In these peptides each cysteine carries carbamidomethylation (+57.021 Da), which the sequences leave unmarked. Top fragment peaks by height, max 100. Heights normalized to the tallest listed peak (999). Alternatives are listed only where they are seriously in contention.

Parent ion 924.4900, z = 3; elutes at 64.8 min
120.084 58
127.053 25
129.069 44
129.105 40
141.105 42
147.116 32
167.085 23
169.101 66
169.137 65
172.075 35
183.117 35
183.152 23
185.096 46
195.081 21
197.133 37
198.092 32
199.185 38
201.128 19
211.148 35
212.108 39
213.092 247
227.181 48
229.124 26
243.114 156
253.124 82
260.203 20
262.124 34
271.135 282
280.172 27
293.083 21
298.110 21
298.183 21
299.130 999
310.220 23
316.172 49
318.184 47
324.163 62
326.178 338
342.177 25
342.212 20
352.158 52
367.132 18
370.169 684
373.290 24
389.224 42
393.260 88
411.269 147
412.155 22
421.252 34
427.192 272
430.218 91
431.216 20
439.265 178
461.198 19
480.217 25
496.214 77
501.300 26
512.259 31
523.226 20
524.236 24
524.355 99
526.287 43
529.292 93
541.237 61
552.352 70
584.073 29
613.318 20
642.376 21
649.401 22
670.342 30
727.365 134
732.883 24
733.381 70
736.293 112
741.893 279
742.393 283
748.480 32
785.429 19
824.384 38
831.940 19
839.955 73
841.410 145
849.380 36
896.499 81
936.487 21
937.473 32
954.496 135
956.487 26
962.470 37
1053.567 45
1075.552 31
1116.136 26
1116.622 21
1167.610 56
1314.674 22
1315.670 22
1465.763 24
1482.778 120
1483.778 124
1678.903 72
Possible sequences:
1. ADLAGNPDLILPVPAFNVINGGSHAGNK	60%
2. PSVPSPKSAGASGSKDAPVPGGPGPVLSDR	15%
The fragments do not clearly separate these candidates.
Assigned peaks (top candidate):
m/z 1314.674: y13
m/z 732.883: y15-18^2+
m/z 120.084: F immonium
m/z 1315.670: y13 isotope

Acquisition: The origin of the sample is Homo sapiens. MS2 fragmentation method: HCD.